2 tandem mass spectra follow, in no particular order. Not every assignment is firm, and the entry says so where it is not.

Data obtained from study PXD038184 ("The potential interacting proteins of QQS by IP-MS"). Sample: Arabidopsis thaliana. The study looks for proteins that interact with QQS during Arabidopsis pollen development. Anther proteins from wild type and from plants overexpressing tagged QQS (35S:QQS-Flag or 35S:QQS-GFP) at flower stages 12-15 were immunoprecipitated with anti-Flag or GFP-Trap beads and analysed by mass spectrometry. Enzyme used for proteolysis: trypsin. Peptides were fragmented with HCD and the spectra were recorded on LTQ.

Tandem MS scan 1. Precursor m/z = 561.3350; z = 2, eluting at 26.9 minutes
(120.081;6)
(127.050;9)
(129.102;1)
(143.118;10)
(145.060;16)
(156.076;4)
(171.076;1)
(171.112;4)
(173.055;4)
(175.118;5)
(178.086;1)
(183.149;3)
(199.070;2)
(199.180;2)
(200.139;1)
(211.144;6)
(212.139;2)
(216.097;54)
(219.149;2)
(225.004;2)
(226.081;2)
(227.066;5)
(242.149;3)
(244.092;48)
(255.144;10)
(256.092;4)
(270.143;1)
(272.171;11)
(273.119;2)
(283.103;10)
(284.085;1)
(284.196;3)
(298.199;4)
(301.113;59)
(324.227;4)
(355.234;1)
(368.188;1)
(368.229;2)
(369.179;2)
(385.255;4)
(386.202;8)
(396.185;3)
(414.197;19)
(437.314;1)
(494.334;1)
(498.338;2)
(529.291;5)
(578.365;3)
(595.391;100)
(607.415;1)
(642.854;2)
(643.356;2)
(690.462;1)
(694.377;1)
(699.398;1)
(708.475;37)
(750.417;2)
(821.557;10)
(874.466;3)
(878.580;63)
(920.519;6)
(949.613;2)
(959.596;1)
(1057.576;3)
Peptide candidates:
- D(+57.02)AGLLPLLPR (confidence 0.65)
- (+57.02)-DAGLLPLLPR (confidence 0.25)
Localization is not certain.
Annotated peaks for the leading candidate: internal-GL-CO at 143.118 | a1+ at 145.060 | internal-GL at 171.112 | y1+ at 175.118 | internal-LP-CO at 183.149 | internal-LP at 211.144 | a2+ at 216.097 | b2-H2O+ at 226.081 | internal-AGL at 242.149 | b2+ at 244.092 | y2-NH3+ at 255.144 | y2+ at 272.171 | a3+ at 273.119 | b3-H2O+ at 283.103 | internal-GLL at 284.196 | y5++ at 298.199 | b3+ at 301.113 | internal-LLP at 324.227 | internal-AGLL at 355.234 | y3-NH3+ at 368.229 | y3+ at 385.255 | a4+ at 386.202 | b4-H2O+ at 396.185 | b4+ at 414.197 | internal-LLPL at 437.314 | y4+ at 498.338 | y5-NH3+ at 578.365 | y5+ at 595.391 | y6+ at 708.475 | y7+ at 821.557 | y8+ at 878.580 | y9+ at 949.613

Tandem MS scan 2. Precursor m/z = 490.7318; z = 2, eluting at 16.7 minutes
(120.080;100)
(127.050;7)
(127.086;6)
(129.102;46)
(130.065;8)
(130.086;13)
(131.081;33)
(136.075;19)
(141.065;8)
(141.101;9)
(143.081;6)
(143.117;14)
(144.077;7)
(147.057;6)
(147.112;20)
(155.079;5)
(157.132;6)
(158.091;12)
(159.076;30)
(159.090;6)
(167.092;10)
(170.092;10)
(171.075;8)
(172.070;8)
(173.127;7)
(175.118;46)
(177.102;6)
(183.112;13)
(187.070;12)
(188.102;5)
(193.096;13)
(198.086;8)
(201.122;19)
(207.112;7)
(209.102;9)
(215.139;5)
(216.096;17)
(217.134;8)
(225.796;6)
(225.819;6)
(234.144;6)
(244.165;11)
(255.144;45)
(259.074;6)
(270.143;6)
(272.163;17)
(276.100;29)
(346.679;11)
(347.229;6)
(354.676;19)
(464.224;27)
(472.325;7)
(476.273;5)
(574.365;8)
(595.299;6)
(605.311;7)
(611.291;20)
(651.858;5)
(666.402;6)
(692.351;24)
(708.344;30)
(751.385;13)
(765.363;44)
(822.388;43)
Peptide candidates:
- (+57.02)-TGGPFGTMR (confidence 0.80)
Annotated peaks: immonium F at 120.080 | internal-GP-CO at 127.086 | a1+ at 131.081 | internal-GP at 155.079 | y1-NH3+ at 158.091 | b1+ at 159.076 | y1+ at 175.118 | a2+ at 188.102 | b2-H2O+ at 198.086 | b2+ at 216.096 | y6++ at 354.676 | y4+ at 464.224 | y5+ at 611.291 | y6+ at 708.344 | y7+ at 765.363 | y8+ at 822.388